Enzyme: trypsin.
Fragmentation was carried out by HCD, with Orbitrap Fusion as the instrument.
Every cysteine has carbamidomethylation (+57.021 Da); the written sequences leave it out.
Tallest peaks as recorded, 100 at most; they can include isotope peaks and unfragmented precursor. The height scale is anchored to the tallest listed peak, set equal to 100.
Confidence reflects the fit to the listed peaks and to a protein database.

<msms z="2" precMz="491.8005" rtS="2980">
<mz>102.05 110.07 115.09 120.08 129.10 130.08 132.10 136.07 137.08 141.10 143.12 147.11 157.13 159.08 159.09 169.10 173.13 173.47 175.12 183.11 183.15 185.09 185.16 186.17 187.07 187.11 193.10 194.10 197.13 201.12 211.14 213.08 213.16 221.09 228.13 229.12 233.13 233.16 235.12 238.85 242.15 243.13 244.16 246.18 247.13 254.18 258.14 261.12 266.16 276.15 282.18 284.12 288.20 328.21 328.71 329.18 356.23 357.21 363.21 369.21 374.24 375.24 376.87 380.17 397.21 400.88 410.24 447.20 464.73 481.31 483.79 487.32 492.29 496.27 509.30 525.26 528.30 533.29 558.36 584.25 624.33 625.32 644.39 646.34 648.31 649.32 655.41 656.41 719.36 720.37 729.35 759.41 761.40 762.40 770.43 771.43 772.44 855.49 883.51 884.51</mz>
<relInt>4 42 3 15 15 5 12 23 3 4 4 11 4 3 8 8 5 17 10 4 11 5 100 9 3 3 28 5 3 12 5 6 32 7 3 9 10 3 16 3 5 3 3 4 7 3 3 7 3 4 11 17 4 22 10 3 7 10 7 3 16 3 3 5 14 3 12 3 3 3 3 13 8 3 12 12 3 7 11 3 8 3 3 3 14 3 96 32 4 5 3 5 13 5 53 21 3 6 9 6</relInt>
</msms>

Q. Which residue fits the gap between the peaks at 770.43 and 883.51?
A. gap=113.08; residue=leucine or isoleucine (L/I); residue mass=113.08

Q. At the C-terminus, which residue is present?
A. Lysine (K)

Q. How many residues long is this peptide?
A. 9 amino acid residues.

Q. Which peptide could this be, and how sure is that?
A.
1) VLDPAIQVK, firm, 99%

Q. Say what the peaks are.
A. 185.16 a2, 655.41 y6, 770.43 y7, 656.41 y6 isotope, 213.16 b2, 328.21 y6++, 771.43 y7 isotope, 284.12 internal-DPA, 374.24 y3, 129.10 y1-H2O, 397.21 internal-LDPA, 487.32 y4, 410.24 internal-PAIQ, 509.30 internal-PAIQV, 201.12 internal-LD-CO, 558.36 y5, 147.11 y1, 282.18 internal-PAI, 328.71 y6++ isotope, 357.21 y3-NH3, 229.12 internal-LD, 186.17 a2 isotope, 883.51 y8, 169.10 internal-PA, 356.23 y3-H2O, 213.08 internal-DP, 242.15 internal-IQ, 130.08 y1-NH3, 185.09 internal-DP-CO, 141.10 internal-PA-CO, 246.18 y2, 244.16 y4++, 228.13 internal-QV, 375.24 y3 isotope, 496.27 b5, 772.44 y7 2nd isotope

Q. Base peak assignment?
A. What appears at m/z 185.16 is a2, namely the first 2 residues (VL), charge 1+, minus CO.

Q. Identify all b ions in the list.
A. b2 and b5.

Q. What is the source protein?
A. Laminin subunit beta-2-like isoform X1 (ROHU_034846, A0A498L2K9), residues 253 to 261; number of other genes with the same peptide: 1.